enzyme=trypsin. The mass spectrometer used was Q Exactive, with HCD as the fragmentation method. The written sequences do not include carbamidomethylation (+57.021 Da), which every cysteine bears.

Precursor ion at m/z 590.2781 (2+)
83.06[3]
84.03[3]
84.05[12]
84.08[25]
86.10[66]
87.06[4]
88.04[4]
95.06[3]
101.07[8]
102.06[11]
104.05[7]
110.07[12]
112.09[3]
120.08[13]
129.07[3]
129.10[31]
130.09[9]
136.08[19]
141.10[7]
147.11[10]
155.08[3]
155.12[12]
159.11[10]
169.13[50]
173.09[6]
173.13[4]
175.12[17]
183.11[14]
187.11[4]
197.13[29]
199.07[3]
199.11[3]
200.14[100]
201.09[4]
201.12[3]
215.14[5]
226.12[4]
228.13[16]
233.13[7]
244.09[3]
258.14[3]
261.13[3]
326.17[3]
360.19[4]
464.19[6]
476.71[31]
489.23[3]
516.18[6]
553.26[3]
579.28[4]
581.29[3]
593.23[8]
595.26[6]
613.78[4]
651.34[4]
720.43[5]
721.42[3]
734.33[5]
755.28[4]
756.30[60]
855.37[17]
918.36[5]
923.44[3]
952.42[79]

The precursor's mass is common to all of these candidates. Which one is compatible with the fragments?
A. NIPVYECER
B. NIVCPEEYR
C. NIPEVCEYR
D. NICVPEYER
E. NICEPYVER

A, NIPVYECER. b and y ion matches: 8 for A, 4 for B, 5 for C, 4 for D and 4 for E.

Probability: 99%
Peak identities:
175.12,y1
464.19,y3
593.23,y4
756.30,y5
855.37,y6
952.42,y7
476.71,y7(2+)
228.13,b2
87.06,a1
200.14,a2
169.13,internal-PV-CO
197.13,internal-PV
360.19,internal-PVY
489.23,internal-PVYE
84.05,immonium E-H2O
86.10,immonium L/I
102.06,immonium E
112.09,immonium R-NH3
136.08,immonium Y